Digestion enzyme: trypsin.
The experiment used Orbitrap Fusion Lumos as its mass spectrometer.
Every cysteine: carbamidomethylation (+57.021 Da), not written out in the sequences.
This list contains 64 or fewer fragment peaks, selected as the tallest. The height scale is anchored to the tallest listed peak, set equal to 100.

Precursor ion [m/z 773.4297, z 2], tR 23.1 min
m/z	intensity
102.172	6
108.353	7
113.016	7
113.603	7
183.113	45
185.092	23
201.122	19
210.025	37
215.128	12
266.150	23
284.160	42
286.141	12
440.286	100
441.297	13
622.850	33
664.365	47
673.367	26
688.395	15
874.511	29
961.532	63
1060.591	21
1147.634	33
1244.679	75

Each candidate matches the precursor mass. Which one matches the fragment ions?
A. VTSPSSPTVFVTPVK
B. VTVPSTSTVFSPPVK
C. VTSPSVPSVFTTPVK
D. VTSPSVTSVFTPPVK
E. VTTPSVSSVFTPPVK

Candidate E. Tally of matched b and y ions: 2 for A, 5 for B, 2 for C, 5 for D and 10 for E.

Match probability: 99%
Peak identities: [(183.113, "b2-H2O"), (185.092, "internal PS"), (201.122, "b2"), (284.160, "b3-H2O"), (286.141, "internal TPS"), (440.286, "y4"), (622.850, "y12^2"), (664.365, "y13-H2O^2"), (673.367, "y13^2"), (688.395, "y6"), (874.511, "y8"), (961.532, "y9"), (1060.591, "y10"), (1147.634, "y11"), (1244.679, "y12")]